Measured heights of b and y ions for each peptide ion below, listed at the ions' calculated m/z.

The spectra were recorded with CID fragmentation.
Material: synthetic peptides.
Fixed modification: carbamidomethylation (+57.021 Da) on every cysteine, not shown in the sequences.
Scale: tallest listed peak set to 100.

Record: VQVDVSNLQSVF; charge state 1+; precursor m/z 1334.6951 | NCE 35
442.2296 2 b4
480.2453 1 y4
541.2980 3 b5
593.3293 5 y5
628.3301 6 b6
707.3723 6 y6
742.3730 3 b7
794.4043 4 y7
855.4570 28 b8
893.4727 3 y8
983.5156 29 b9
1008.4996 2 y9
1070.5476 22 b10
1107.5681 4 y10
1169.6161 100 b11
1235.6266 1 y11

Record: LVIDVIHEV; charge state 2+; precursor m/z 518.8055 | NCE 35
213.1598 33 b2
247.1288 1 y2
249.1396 1 y4^2
298.6738 1 y5^2
326.2438 6 b3
356.1872 1 y6^2
384.1878 11 y3
412.7292 11 y7^2
441.2708 7 b4
460.2660 4 b8^2
462.2635 1 y8^2
497.2718 20 y4
540.3392 13 b5
596.3402 7 y5
653.4232 6 b6
711.3672 24 y6
790.4822 3 b7
824.4512 100 y7
919.5247 2 b8
923.5197 2 y8

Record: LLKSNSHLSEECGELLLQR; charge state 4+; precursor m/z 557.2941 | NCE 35
175.1190 2 y1
178.1388 1 b3^2
208.6344 2 y3^2
221.6548 1 b4^2
227.1754 3 b2
265.1765 5 y4^2
298.5116 1 b8^3
303.1775 16 y2
321.7185 9 y5^2
322.1923 9 b6^2
327.5223 1 b9^3
355.2704 1 b3
386.2398 1 y6^2
414.7505 2 y7^2
416.2616 65 y3
442.3024 1 b4
447.2638 1 b8^2
466.8943 2 b12^3
485.9014 3 b13^3
490.7798 2 b9^2
494.7658 1 y8^2
528.5997 2 y13^3
529.3456 80 y4
566.6103 21 b15^3
604.3050 64 b16^3
619.8224 8 b11^2
624.6354 1 y16^3
642.4297 46 y5
643.3774 7 b6
667.3245 1 y11^2
667.3337 1 y17^3
699.8377 18 b12^2
705.0284 2 y18^3
723.8665 1 y12^2
728.3484 12 b13^2
771.4723 3 y6
780.4363 1 b7
792.8698 100 b14^2
828.4938 2 y7
835.9120 1 y14^2
849.4118 81 b15^2
893.5203 1 b8
905.9538 21 b16^2
962.4958 1 b17^2
980.5524 1 b9
988.5244 1 y8
1000.4969 1 y17^2
1057.0389 1 y18^2
1109.5950 1 b10

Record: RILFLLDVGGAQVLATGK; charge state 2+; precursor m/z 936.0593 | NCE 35
270.1924 1 b2
305.1819 6 y3
376.2191 8 y4
383.2765 1 b3
451.2587 2 y10^2
489.3031 11 y5
514.3186 3 b9^2
530.3449 6 b4
542.8293 5 b10^2
558.3064 1 y12^2
578.3478 4 b11^2
588.3715 8 y6
642.3771 5 b12^2
643.4290 12 b5
691.9114 10 b13^2
716.4301 5 y7
744.9247 2 y15^2
748.4534 6 b14^2
756.5131 14 b6
787.4672 5 y8
801.4667 12 y16^2
834.4958 6 b16^2
844.4887 7 y9
858.0087 4 y17^2
863.0065 5 b17^2
871.5400 100 b7
901.5101 18 y10
970.6084 16 b8
1000.5786 55 y11
1027.6299 6 b9
1084.6514 7 b10
1115.6055 10 y12
1155.6885 10 b11
1228.6896 6 y13
1283.7471 16 b12
1341.7737 2 y14
1382.8154 25 b13
1488.8420 1 y15
1495.8995 25 b14
1566.9366 23 b15
1601.9261 1 y16
1667.9843 11 b16
1715.0101 2 y17
1725.0057 6 b17

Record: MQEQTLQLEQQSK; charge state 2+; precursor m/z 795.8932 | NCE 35
234.1448 3 y2
260.1064 16 b2
362.2034 8 y3
389.1489 14 b3
487.2693 1 y8^2
490.2620 38 y4
517.2075 12 b4
537.7931 1 y9^2
618.2552 14 b5
619.3046 73 y5
666.3437 8 y11^2
730.3730 10 y12^2
731.3392 37 b6
732.3887 83 y6
859.3978 23 b7
860.4472 100 y7
972.4819 34 b8
973.5313 60 y8
1074.5790 46 y9
1101.5245 35 b9
1202.6376 29 y10
1229.5830 18 b10
1331.6802 51 y11
1357.6416 21 b11
1444.6737 13 b12
1459.7388 1 y12

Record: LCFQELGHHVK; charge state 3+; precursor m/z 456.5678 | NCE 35
147.1128 2 y1
246.1812 5 y2
260.6532 1 y4^2
274.1220 20 b2
289.1639 1 y5^2
345.7059 9 y6^2
383.2401 3 y3
410.2272 3 y7^2
421.1904 2 b3
474.2565 4 y8^2
493.2317 1 b8^2
520.2991 2 y4
547.7907 100 y9^2
549.2490 2 b4
561.7611 6 b9^2
577.3205 10 y5
611.2953 6 b10^2
627.8060 44 y10^2
678.2916 7 b5
690.4045 3 y6
791.3756 1 b6
819.4471 2 y7
848.3971 1 b7
947.5057 1 y8
985.4560 1 b8
1122.5149 1 b9

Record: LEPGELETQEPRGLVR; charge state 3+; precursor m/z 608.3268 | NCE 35
175.1190 1 y1
243.1339 9 b2
340.1867 1 b3
349.2270 2 y6^2
397.2082 1 b4
413.7483 1 y7^2
477.7776 1 y8^2
526.2507 1 b5
592.8228 3 y10^2
639.3348 1 b6
649.3647 5 y11^2
697.4468 1 y6
713.8860 2 y12^2
742.3968 2 y13^2
768.3774 1 b7
790.9232 100 y14^2
826.4894 1 y7
855.4445 1 y15^2
869.4251 1 b8
954.5479 1 y8
997.4836 1 b9
1126.5262 1 b10

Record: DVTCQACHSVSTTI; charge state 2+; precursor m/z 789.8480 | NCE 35
233.1496 7 y2
316.1503 4 b3
334.1973 6 y3
421.2293 13 y4
476.1810 3 b4
486.6867 4 b8^2
488.2318 3 y9^2
520.2977 1 y5
530.2028 6 b9^2
552.2611 3 y10^2
579.7369 21 b10^2
604.2396 8 b5
607.3297 7 y6
623.2530 26 b11^2
632.2764 9 y11^2
673.7768 26 b12^2
675.2767 27 b6
682.8003 13 y12^2
724.3007 66 b13^2
732.3345 23 y13^2
744.3887 20 y7
835.3073 3 b7
904.4193 8 y8
972.3662 6 b8
975.4564 8 y9
1059.3982 4 b9
1103.5150 3 y10
1158.4667 100 b10
1245.4987 33 b11
1263.5457 2 y11
1346.5464 32 b12
1364.5933 1 y12
1447.5940 1 b13

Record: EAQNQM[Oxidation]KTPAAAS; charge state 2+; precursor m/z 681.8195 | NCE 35
201.0870 1 b2
248.1241 1 y3
319.1612 1 y4
323.1819 1 y7^2
329.1456 1 b3
396.6996 1 y8^2
416.2140 27 y5
443.1885 1 b4
460.7289 1 y9^2
474.2162 1 b8^2
517.2617 4 y6
558.2611 13 b10^2
571.2471 7 b5
581.7797 7 y11^2
593.7797 51 b11^2
617.2982 2 y12^2
629.2982 100 b12^2
645.3566 5 y7
718.2825 4 b6
792.3920 6 y8
846.3774 3 b7
920.4506 2 y9
947.4251 28 b8
1034.4935 3 y10
1044.4779 1 b9
1115.5150 6 b10
1162.5521 1 y11
1186.5521 1 b11
1257.5892 1 b12

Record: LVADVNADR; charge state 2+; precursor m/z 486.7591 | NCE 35
175.1190 2 y1
213.1598 75 b2
238.1166 1 y4^2
284.1969 12 b3
287.6508 1 y5^2
290.1459 5 y2
345.1643 1 y6^2
361.1830 8 y3
380.6828 12 y7^2
399.2238 17 b4
430.2170 6 y8^2
475.2259 29 y4
498.2922 14 b5
574.2944 26 y5
612.3351 3 b6
683.3723 2 b7
689.3213 41 y6
760.3584 100 y7
798.3992 3 b8
859.4268 5 y8

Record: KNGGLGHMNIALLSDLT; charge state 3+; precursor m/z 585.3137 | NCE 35
179.0977 1 b4^2
233.1496 1 y2
243.1452 1 b2
264.1505 1 b6^2
300.1666 1 b3
332.6799 1 b7^2
348.1765 1 y3
357.1881 1 b4
398.2001 2 b8^2
435.2086 4 y4
455.2216 6 b9^2
470.2722 2 b5
511.7636 10 b10^2
527.2936 3 b6
547.2822 7 b11^2
548.2926 8 y5
603.8242 10 b12^2
614.3237 1 y11^2
660.3663 35 b13^2
661.3767 4 y6
664.3525 3 b7
699.3765 1 y13^2
703.8823 11 b14^2
732.4138 2 y7
756.3979 1 y15^2
761.3958 100 b15^2
795.3930 3 b8
813.4194 1 y16^2
817.9378 79 b16^2
845.4979 1 y8
909.4360 1 b9
959.5408 1 y9
1022.5200 1 b10
1093.5571 1 b11
1206.6412 1 b12